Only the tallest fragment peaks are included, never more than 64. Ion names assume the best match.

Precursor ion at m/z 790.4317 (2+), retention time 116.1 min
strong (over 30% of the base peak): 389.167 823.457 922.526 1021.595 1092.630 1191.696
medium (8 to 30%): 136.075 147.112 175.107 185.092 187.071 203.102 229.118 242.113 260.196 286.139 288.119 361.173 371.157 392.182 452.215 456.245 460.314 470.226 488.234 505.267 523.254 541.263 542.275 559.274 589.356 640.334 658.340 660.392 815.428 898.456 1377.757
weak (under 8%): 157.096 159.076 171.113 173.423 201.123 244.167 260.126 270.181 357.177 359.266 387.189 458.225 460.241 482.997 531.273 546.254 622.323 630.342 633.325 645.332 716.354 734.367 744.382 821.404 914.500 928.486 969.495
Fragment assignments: 136.075 imm(Y); 147.112 y1; 159.076 int(TG); 171.113 int(VA); 175.107 a2; 185.092 b2-H2O; 187.071 int(GE); 201.123 int(TV); 203.102 b2; 229.118 int(EV); 242.113 b3-H2O; 260.126 b3; 260.196 y2; 270.181 int(VAV); 286.139 int(GEV); 288.119 int(TGE); 357.177 int(GEVA); 359.266 y3; 361.173 a4; 371.157 b4-H2O; 387.189 int(TGEV); 389.167 b4; 460.241 a5; 460.314 y4; 470.226 b5-H2O; 488.234 b5; 531.273 a6; 541.263 b6-H2O; 559.274 b6; 589.356 y5; 630.342 a7; 640.334 b7-H2O; 658.340 b7; 660.392 y6; 823.457 y7; 922.526 y8; 1021.595 y9; 1092.630 y10; 1191.696 y11; 1377.757 y13
Top candidate: TTGEVAVVYAETVLK
Confidence: 99%
Intensity explained: 82% | Protein: Lipoprotein (WMQ36_21085, A0ABV1DAR3) | Location: 98-112 | Protein's organism: Enterocloster hominis | Precursor neutral mass: 1578.849 Da | Order not fixed by the main ion series: none

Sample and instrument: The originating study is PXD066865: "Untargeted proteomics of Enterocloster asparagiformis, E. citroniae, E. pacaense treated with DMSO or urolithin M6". The sample: material: cell lysate; treatment: vehicle (DMSO); time: 4 h. Digestion protease: trypsin. The experiment used Orbitrap Fusion as its mass spectrometer.